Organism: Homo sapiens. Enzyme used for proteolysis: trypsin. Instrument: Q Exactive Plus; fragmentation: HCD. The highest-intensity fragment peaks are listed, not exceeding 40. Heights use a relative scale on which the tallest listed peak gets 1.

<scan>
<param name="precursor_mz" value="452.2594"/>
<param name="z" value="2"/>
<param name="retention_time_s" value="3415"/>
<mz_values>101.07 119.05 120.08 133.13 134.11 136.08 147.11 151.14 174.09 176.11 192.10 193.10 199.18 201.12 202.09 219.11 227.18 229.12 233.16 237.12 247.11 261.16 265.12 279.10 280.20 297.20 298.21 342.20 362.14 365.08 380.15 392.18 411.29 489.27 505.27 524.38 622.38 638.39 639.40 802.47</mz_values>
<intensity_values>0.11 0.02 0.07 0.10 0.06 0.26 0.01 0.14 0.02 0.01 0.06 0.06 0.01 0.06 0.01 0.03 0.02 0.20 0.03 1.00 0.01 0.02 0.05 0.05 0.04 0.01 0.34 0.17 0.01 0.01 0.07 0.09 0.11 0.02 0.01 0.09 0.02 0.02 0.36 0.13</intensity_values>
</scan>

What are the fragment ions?
151.14: y1
298.21: y2
411.29: y3
524.38: y4
639.40: y5
802.47: y6
265.12: b2
380.15: b3
133.13: y1-18
134.11: y1-17
280.20: y2-18
622.38: y5-17
247.11: b2-18
362.14: b3-18
237.12: a2
199.18: internal-LL-28
201.12: internal-DL-28
227.18: internal-LL
229.12: internal-DL
233.16: internal-LF-28
261.16: internal-LF
279.10: internal-YD
342.20: internal-DLL
392.18: internal-YDL
505.27: internal-YDLL
120.08: imm(F)
136.08: imm(Y)

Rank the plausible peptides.
1. TYDLLFK[Label:2H(4)]: confident

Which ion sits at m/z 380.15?
m/z 380.15 = b3; the first 3 residues (TYD), charge 1+.

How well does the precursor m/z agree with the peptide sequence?
Theoretical m/z 452.2598; mass error -1.0 ppm.

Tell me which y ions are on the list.
y1, y2, y3, y4, y5 and y6.

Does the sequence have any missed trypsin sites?
None present.